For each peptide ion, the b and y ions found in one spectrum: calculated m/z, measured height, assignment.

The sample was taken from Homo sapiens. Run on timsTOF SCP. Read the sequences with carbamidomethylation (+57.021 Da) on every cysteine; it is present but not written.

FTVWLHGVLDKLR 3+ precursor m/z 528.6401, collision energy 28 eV
249.12 | 44 = b_2 / 416.30 | 46 = y_3 / 469.28 | 100 = y_8 2+ / 525.82 | 80 = y_9 2+ / 618.86 | 87 = y_10 2+ / 644.41 | 11 = y_5 /
668.40 | 82 = y_11 2+ / 800.50 | 23 = y_7 / 937.56 | 53 = y_8

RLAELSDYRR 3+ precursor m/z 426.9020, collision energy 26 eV
247.65 | 100 = y_3 2+ / 270.19 | 19 = b_2 / 305.16 | 25 = y_4 2+ / 331.22 | 19 = y_2 / 341.23 | 24 = b_3 / 348.67 | 18 = y_5 2+ /
405.22 | 19 = y_6 2+ / 469.74 | 17 = y_7 2+ / 470.27 | 25 = b_4 / 494.28 | 13 = y_3 / 505.26 | 21 = y_8 2+ / 552.79 | 12 = b_9 2+ /
561.80 | 33 = y_9 2+ / 583.36 | 11 = b_5 / 609.31 | 11 = y_4 / 670.39 | 17 = b_6 / 696.34 | 11 = y_5 / 785.42 | 29 = b_7 /
809.43 | 12 = y_6 / 1104.58 | 7 = b_9

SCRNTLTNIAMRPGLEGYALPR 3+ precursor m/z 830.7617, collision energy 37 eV
404.17 | 67 = b_3 / 474.22 | 88 = b_8 2+ / 518.21 | 93 = b_4 / 530.76 | 79 = b_9 2+ / 536.79 | 86 = y_10 2+ / 566.28 | 95 = b_10 2+ /
676.38 | 76 = y_6 / 709.85 | 83 = b_12 2+ / 732.35 | 52 = b_6 / 772.42 | 65 = y_14 2+ / 829.45 | 100 = y_15 2+ / 833.39 | 52 = b_7 /
843.43 | 53 = b_15 2+ / 879.97 | 60 = y_16 2+ / 936.46 | 83 = b_17 2+ / 936.51 | 76 = y_17 2+ / 947.44 | 28 = b_8 / 975.53 | 63 = y_9 /
1072.58 | 70 = y_10 / 1110.06 | 79 = b_20 2+ / 1158.58 | 13 = b_21 2+

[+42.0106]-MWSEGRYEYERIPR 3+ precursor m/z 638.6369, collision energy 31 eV
271.18 | 49 = y_4 2+ / 272.17 | 55 = y_2 / 335.70 | 99 = y_5 2+ / 360.14 | 70 = b_2 / 385.26 | 100 = y_3 / 417.24 | 82 = y_6 2+ /
541.36 | 41 = y_4 / 563.29 | 62 = y_8 2+ / 734.37 | 55 = y_11 2+ / 777.89 | 64 = y_12 2+ / 870.93 | 69 = y_13 2+

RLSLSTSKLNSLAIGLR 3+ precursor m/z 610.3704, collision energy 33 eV
270.19 | 27 = b_2 / 288.20 | 19 = y_2 / 345.22 | 61 = y_3 / 357.22 | 21 = b_3 / 365.23 | 23 = y_7 2+ / 437.26 | 20 = b_8 2+ /
458.31 | 27 = y_4 / 470.31 | 56 = b_4 / 493.80 | 59 = b_9 2+ / 529.35 | 100 = y_5 / 542.85 | 32 = y_10 2+ / 550.82 | 36 = b_10 2+ /
557.34 | 52 = b_5 / 586.36 | 34 = y_11 2+ / 594.34 | 22 = b_11 2+ / 636.89 | 21 = y_12 2+ / 642.43 | 42 = y_6 / 650.88 | 31 = b_12 2+ /
658.39 | 47 = b_6 / 729.46 | 82 = y_7 / 745.42 | 74 = b_7 / 771.45 | 26 = b_15 2+ / 780.46 | 23 = y_15 2+ / 837.00 | 17 = y_16 2+ /
843.50 | 67 = y_8 / 873.52 | 51 = b_8 / 956.59 | 36 = y_9 / 986.60 | 17 = b_9 / 1100.64 | 13 = b_10